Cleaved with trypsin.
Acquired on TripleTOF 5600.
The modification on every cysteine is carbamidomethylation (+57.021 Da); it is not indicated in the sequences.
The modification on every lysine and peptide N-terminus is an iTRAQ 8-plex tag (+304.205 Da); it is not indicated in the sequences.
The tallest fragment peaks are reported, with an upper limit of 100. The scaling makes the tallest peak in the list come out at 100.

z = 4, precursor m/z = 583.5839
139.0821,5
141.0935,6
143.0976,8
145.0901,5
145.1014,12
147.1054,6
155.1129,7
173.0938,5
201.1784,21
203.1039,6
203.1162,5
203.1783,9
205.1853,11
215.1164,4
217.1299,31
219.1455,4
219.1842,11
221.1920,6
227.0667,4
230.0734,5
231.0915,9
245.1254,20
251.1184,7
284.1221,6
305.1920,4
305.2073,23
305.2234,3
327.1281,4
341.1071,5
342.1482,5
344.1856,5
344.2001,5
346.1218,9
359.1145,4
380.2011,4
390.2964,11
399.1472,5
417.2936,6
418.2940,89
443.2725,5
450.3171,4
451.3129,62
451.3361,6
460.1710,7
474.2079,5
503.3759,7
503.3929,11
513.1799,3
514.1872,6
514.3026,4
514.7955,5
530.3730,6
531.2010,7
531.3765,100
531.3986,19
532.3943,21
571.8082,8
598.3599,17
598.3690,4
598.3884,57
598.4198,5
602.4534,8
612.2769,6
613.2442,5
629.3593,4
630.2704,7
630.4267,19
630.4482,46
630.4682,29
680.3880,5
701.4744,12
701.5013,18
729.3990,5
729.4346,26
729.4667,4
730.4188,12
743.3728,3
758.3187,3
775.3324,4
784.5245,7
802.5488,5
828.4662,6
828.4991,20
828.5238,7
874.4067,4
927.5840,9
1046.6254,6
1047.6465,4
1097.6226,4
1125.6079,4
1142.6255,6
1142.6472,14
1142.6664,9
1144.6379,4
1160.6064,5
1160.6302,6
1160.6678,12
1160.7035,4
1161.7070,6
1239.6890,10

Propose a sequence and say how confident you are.
LLVATEDNPFVVMFK [confident, 99%]

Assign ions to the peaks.
451.3129 -> y1+; 598.3884 -> y2+; 729.4346 -> y3+; 828.4991 -> y4+; 418.2940 -> b1+; 531.3765 -> b2+; 630.4482 -> b3+; 701.4744 -> b4+; 802.5488 -> b5+; 1160.6302 -> b8+; 784.5245 -> b5-H2O+; 1142.6255 -> b8-H2O+; 1239.6890 -> b9-H2O+; 390.2964 -> a1+; 503.3929 -> a2+; 602.4534 -> a3+; 245.1254 -> internal-PF; 327.1281 -> internal-DNP; 346.1218 -> internal-TED